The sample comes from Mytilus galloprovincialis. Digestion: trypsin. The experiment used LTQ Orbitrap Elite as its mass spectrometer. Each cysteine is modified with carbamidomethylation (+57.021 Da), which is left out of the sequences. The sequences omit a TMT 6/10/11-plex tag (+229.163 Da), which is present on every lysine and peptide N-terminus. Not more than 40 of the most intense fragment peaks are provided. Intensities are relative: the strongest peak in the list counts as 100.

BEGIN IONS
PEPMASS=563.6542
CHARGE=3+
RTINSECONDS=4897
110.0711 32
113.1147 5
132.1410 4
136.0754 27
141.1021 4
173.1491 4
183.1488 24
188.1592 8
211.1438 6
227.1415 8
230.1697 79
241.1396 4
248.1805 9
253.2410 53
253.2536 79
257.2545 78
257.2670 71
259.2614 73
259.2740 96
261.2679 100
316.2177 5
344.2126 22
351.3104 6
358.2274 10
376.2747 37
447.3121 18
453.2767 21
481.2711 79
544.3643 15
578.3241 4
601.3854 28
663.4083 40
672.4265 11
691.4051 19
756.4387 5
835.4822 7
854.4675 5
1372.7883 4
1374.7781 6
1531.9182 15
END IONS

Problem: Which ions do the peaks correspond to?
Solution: 110.0711 is imm H, 136.0754 is imm Y, 230.1697 is intact tag, 241.1396 is b2++, 316.2177 is a1, 344.2126 is b1, 376.2747 is y1, 447.3121 is y2, 453.2767 is a2, 481.2711 is b2, 544.3643 is y3, 578.3241 is b3, 601.3854 is y4, 663.4083 is a4, 672.4265 is y5, 691.4051 is b4, 835.4822 is y6, 854.4675 is b5

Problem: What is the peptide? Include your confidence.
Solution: NHPIYYAGPAK (confident)

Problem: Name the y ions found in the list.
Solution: y1, y2, y3, y4, y5 and y6.

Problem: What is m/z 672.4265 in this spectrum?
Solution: m/z 672.4265 = y5; the last 5 residues (AGPAK), charge 1+.